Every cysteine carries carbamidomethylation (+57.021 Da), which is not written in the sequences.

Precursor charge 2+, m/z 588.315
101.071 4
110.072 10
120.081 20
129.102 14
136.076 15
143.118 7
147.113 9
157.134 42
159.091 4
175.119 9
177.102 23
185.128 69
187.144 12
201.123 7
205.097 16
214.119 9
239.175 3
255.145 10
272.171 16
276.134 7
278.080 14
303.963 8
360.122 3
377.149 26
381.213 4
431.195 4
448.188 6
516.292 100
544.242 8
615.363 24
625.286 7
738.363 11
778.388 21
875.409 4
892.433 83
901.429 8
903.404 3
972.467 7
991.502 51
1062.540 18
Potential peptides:
- LAVNRCDTVK, 0.99
Modifications: only the fixed ones
Molecular formula: C48H86N16O16S
Bond coverage: 5 of 9
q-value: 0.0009
Protein match: Zinc finger CCCH domain-containing protein 11A (Zc3h11a, Q6NZF1)
Precursor neutral mass: 1174.615 Da
Order not fixed by the main ion series: R5-V9
Fragment ions: y1+ at 147.113; y6+ at 778.388; y7+ at 892.433; y8+ at 991.502; y9+ at 1062.540; b2+ at 185.128; y1-H2O+ at 129.102; y7-NH3+ at 875.409; b4-NH3+ at 381.213; a2+ at 157.134; internal TV at 201.123; internal VN at 214.119

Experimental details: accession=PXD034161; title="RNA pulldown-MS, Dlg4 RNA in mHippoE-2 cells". Sample species: Mus musculus. The enzyme used for digestion was trypsin. Recorded on Q Exactive HF.